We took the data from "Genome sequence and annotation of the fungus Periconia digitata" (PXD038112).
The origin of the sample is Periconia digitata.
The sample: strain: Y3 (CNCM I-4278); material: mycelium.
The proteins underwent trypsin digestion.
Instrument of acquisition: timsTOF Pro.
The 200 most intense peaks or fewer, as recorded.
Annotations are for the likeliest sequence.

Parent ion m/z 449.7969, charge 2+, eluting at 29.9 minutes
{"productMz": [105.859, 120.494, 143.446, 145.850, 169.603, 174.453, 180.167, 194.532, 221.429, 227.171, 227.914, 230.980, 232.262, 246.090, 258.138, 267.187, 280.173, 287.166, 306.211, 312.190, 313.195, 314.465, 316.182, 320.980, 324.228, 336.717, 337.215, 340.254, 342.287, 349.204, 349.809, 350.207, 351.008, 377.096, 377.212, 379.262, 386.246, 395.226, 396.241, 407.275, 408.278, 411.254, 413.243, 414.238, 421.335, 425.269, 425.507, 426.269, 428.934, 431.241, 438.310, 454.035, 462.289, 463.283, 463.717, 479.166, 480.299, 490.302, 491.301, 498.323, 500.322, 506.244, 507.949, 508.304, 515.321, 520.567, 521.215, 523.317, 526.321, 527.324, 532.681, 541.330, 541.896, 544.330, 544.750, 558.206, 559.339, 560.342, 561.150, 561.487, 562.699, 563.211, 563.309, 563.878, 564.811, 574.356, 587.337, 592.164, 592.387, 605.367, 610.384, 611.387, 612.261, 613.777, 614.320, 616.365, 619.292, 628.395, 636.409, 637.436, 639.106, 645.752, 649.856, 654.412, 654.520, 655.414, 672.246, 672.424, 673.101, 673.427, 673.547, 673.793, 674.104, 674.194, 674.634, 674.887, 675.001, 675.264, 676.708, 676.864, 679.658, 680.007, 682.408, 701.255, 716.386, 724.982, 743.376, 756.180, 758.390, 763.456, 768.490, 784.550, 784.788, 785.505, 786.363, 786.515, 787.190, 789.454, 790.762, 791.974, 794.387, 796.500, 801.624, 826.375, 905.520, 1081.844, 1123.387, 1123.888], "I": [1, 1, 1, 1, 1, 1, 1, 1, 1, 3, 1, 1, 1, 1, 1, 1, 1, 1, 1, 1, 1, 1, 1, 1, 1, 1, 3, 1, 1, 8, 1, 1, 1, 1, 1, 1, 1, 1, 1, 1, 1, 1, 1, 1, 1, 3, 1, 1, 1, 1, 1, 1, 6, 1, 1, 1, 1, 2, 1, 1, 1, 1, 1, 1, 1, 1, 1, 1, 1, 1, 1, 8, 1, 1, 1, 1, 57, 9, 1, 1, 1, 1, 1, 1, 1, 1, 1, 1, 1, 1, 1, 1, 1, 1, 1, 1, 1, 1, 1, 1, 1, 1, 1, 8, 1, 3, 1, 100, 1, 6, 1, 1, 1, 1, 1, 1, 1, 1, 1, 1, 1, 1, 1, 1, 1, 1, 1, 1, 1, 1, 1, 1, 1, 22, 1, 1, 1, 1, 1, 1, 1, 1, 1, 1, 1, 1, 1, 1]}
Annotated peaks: 349.204 = y3+ +TTK; 462.289 = y4+ +L; 559.339 = y5+ +P; 280.173 = y5++; 672.424 = y6+ +L; 336.717 = y6++; 785.505 = y7+ +I; 227.171 = b2+ +LI; 340.254 = b3+ +L; 541.330 = y5-H2O+; 654.412 = y6-H2O+; 768.490 = y7-NH3+; 312.190 = int. PLT; 316.182 = int. LTT; 425.269 = int. LPLT; 313.195 = int. PLT isotope; 350.207 = y3+ isotope; 426.269 = int. LPLT isotope; 560.342 = y5+ isotope; 655.414 = y6-H2O+ isotope; 673.427 = y6+ isotope; 786.515 = y7+ isotope
Likeliest peptide: LILPLTTK
Confidence in the match: confident
Other contenders: n/a
Modifications: none; Molecular formula: C43H79N9O11; Precursor error: -11.8 ppm; Intensity explained: 82%; Bonds covered: 5 of 7; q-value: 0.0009; From protein: Calcium uniporter protein, mitochondrial (PDIGIT_LOCUS3433, A0A9W4U911); Taxon: Periconia digitata; Order not fixed by the main ion series: T6-K8